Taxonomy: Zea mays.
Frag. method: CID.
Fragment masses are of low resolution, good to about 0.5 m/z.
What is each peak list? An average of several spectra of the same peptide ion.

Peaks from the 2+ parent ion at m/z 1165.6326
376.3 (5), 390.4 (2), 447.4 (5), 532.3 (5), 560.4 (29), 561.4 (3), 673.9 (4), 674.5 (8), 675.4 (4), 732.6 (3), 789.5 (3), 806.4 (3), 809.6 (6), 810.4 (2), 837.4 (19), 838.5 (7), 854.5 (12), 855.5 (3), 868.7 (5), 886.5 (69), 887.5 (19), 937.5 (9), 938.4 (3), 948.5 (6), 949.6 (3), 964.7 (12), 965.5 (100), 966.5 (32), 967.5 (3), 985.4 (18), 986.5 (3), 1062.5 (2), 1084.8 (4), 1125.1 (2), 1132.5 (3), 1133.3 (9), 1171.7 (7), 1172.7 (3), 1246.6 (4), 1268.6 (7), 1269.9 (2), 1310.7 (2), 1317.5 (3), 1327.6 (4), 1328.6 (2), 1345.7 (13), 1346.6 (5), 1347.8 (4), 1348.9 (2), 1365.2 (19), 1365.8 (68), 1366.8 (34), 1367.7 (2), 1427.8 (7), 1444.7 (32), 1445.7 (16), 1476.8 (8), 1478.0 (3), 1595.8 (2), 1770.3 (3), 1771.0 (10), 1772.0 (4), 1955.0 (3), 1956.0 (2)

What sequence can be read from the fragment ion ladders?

The precursor, m/z 1165.6326 with charge state 2+, has neutral mass 2329.251 Da.

y series read C-terminus first; origin at water plus a proton (19.018):
y1 376.3: +357.3 = K(+229.16)
y2 447.4: +71.1 = A
y3 560.4: +113.0 = L/I
y4 675.4: +115.0 = D
y5 732.6: +57.2 = G
y6 789.5: +56.9 = G
y7 886.5: +97.0 = P
y8 985.4: +98.9 = V
y9 1084.8: +99.4 = V
y10 1171.7: +86.9 = S
y11 1268.6: +96.9 = P
y12 1365.8: +97.2 = P
y? 1771.0: +405.2 = an open gap
Delta (MH+ - last y): 559.3 = an open gap

b series, read from the N-terminus, starting from a proton (1.007):
b? 837.4: +836.4 = an open gap
b? 965.5: +128.1 = Q
b? 1062.5: +97.0 = P
b? 1246.6: +184.1 = a gap that could be A + L/I, or P + S
b? 1345.7: +99.1 = V
b? 1444.7: +99.0 = V
b? 1955.0: +510.3 = an open gap
Gap between the last b ion and the whole peptide (MH+, less water): 357.2 = K(+229.16)

From b 837.4, y 1771.0 and the neutral mass: 277.1 = a gap that could be N + Y

Together the steps give (559.3 Da)(277.1 Da)QPPSVVPGGDLAK[TMT6plex], with each open stretch written as its mass. I and L are not distinguished.

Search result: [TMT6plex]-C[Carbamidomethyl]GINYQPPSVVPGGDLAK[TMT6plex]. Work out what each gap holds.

559.3 Da is [TMT6plex]-C[Carbamidomethyl]GI, whose residues add up to 559.299.
277.1 Da is NY, whose residues add up to 277.106.
Calculated mass 2329.251 Da; observed 2329.251 Da.

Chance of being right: 99%
Explained peaks:
ion	m/z
y1	376.3
y2	447.4
y3	560.4
y4	675.4
y5	732.6
y6	789.5
y7	886.5
y8	985.4
y9	1084.8
y10	1171.7
y11	1268.6
y12	1365.8
y15	1771.0
b5	837.4
b6	965.5
b7	1062.5
b9	1246.6
b10	1345.7
b11	1444.7
b17	1955.0
y13-NH3	1476.8
b6-NH3	948.5
b10-H2O	1327.6
b11-NH3	1427.8
a3	532.3
a6	937.5
y3 isotope	561.4
b5 isotope	838.5
y7 isotope	887.5
b6-NH3 isotope	949.6
b6 isotope	966.5
y8 isotope	986.5
y10 isotope	1172.7
b10 isotope	1346.6
y12 isotope	1366.8
b11 isotope	1445.7
y13-NH3 isotope	1478.0
y15 isotope	1772.0
b17 isotope	1956.0